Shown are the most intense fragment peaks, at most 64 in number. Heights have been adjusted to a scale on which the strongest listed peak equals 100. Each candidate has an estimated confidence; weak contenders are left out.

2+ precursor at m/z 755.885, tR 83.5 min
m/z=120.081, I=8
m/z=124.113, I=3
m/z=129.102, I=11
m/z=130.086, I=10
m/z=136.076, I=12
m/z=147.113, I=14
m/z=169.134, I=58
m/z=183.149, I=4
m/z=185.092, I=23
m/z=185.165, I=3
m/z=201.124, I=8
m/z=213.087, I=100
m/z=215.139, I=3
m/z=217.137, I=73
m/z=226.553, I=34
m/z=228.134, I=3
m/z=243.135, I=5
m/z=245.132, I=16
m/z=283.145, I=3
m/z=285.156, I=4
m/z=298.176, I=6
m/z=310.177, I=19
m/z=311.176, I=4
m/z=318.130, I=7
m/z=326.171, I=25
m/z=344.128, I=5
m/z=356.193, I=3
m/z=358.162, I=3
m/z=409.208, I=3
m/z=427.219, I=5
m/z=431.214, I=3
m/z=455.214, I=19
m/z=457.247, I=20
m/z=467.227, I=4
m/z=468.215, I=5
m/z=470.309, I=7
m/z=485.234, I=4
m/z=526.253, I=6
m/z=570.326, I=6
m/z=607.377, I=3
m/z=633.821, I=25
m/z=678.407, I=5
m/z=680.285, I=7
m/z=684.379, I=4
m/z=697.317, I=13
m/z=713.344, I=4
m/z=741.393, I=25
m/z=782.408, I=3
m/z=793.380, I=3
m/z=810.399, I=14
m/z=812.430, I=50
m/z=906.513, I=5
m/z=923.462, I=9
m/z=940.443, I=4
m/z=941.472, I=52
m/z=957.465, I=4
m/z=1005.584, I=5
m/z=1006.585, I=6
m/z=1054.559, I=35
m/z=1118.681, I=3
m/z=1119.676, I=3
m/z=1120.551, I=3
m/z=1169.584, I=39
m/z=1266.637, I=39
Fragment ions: 147.113 y1, 310.177 y2, 457.247 y3, 570.326 y4, 741.393 y6, 812.430 y7, 941.472 y8, 1054.559 y9, 1169.584 y10, 1266.637 y11, 633.821 y11^2, 245.132 b2, 129.102 y1-H2O, 130.086 y1-NH3, 923.462 y8-H2O, 217.137 a2, 185.092 internal PD-CO, 213.087 internal PD, 215.139 internal IE-CO, 228.134 internal NI, 243.135 internal IE, 285.156 internal GNI, 326.171 internal PDI, 344.128 internal MPD, 356.193 internal AGNI, 358.162 internal DIE, 455.214 internal PDIE, 526.253 internal PDIEA, 120.081 immonium F, 136.076 immonium Y
Hits:
1. IMPDIEAGNIFYK | 0.99
Elemental formula: C70H107N15O20S
Species: Fervidobacterium changbaicum

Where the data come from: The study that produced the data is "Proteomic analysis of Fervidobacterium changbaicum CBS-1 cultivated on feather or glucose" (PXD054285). The sample analysed here came from Fervidobacterium changbaicum. Enzyme: trypsin. What were the spectra measured on? Orbitrap Exploris 480.